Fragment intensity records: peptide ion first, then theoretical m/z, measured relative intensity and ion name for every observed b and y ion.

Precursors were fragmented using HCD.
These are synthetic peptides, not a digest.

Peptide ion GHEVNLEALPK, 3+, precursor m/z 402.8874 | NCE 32
147.113 100 y1
195.088 210 b2
244.166 999 y2
324.130 310 b3
357.250 70 y3
423.199 160 b4
428.287 200 y4
537.242 250 b5
557.329 100 y5
650.326 90 b6
670.413 10 y6

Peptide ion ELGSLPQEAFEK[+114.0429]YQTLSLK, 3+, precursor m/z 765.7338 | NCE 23
243.134 80 b2
347.229 40 y3
387.187 20 b4
460.313 10 y4
500.271 30 b5
547.814 30 y8++
561.361 20 y5
612.335 20 y9++
685.869 30 y10++
689.419 30 y6
721.388 20 y11++
785.909 20 y12++
849.938 20 y13++
852.483 30 y7
898.465 999 y14++
955.007 110 y15++
998.523 30 y16++
1027.034 260 y17++

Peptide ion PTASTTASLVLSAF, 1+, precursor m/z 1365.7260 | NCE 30
270.145 243 b3
357.177 716 b4
559.272 324 b6
630.309 432 b7
717.341 999 b8
830.425 621 b9
929.494 878 b10

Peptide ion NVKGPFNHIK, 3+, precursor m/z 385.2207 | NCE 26
147.113 210 y1
199.132 40 y3++
214.119 80 b2
256.153 40 y4++
260.197 140 y2
378.214 170 y6++
379.203 10 b7++
397.256 100 y3
399.235 110 b4
406.724 300 y7++
447.733 30 b8++
470.772 999 y8++
496.288 20 b5
511.299 270 y4
520.306 270 y9++
643.356 20 b6
658.367 170 y5
755.420 120 y6
757.399 40 b7
812.441 360 y7
894.458 10 b8
940.536 10 y8

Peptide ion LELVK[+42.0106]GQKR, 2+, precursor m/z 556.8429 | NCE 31
175.119 180 y1
243.134 959 b2
303.214 50 y2
329.703 150 y5++
356.218 440 b3
379.238 280 y6++
431.272 40 y3
435.780 999 y7++
455.286 80 b4
488.294 639 y4
500.301 380 y8++
625.392 10 b5
658.399 989 y5
757.468 699 y6
870.552 789 y7